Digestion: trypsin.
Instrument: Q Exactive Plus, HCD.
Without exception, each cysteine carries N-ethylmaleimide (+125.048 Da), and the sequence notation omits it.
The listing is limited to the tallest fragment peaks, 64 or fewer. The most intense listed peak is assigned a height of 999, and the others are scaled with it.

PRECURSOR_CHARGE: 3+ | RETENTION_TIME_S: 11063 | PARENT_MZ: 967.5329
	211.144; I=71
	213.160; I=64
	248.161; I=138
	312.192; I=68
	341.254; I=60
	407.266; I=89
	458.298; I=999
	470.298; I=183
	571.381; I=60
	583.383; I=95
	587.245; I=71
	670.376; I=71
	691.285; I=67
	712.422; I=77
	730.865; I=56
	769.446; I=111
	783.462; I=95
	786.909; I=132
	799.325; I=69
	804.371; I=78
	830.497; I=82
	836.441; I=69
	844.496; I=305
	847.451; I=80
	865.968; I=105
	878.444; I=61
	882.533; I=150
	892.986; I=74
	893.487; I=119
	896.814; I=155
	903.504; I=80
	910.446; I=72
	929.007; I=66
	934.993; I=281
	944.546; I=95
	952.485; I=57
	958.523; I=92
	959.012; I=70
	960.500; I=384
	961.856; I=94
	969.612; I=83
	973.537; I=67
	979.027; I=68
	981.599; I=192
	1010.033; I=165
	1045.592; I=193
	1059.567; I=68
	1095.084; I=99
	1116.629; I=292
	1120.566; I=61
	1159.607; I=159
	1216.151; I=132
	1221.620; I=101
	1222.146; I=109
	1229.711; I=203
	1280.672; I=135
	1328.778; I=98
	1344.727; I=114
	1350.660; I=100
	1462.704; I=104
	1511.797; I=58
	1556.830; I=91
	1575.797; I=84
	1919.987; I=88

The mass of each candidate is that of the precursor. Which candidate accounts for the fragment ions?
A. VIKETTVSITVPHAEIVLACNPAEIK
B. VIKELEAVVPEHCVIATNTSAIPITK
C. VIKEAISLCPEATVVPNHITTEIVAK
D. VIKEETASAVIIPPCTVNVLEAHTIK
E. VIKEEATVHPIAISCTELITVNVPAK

B, VIKELEAVVPEHCVIATNTSAIPITK. Matched b and y ions per candidate: 6 for A, 32 for B, 6 for C, 6 for D and 7 for E.

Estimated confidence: very high, 99%
Assignments: y4+ at 458.298, y17++ at 960.500, y11+ at 1116.629, y12+ at 1229.711, y10+ at 1045.592, b9+ at 981.599, b4+ at 470.298, y18++ at 1010.033, y21++ at 1159.607, y24+++ at 896.814, b8+ at 882.533, y2+ at 248.161, y23++ at 1280.672, b13++ at 786.909, y22++ at 1216.151, b15++ iso1 at 893.487, b22++ at 1222.146, y20++ at 1095.084, y13+ at 1328.778, b7+ at 783.462, b5+ at 583.383, y9+ at 944.546, p-NH3+++ at 961.856, y14+ at 1556.830, y17+ at 1919.987, y8+ at 830.497, y15++ at 847.451, internal PEHCVI at 804.371, b6+ at 712.422, b15++ at 892.986, internal IP at 211.144, b14++ at 836.441, b17++ at 979.027, y19++ at 1059.567, internal PIT at 312.192, internal PEHCV at 691.285, b2+ at 213.160, y5+ at 571.381, b3+ at 341.254